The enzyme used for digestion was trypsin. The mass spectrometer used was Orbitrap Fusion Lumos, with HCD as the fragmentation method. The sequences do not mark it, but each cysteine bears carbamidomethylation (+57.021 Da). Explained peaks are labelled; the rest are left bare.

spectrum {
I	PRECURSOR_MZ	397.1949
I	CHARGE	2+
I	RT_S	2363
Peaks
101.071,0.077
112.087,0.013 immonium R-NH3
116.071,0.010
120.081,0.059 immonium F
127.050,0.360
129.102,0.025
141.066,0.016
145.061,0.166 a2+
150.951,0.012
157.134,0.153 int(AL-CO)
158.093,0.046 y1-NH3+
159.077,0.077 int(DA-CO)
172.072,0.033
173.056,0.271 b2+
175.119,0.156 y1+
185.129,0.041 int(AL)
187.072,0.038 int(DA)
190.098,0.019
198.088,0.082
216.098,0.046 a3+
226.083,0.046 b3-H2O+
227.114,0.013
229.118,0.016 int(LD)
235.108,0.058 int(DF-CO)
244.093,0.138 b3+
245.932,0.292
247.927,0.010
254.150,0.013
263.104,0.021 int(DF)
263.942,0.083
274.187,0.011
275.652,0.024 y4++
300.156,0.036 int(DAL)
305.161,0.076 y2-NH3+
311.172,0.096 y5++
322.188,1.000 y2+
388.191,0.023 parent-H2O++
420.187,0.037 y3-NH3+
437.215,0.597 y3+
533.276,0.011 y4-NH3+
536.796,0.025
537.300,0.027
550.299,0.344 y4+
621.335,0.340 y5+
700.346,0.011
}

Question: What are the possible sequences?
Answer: GDALDFR (prob. 98%)

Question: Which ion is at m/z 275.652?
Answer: The ion y4++ gives the peak at m/z 275.652; it corresponds to the last 4 residues (LDFR), charge 2+.

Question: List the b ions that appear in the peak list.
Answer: b2 and b3.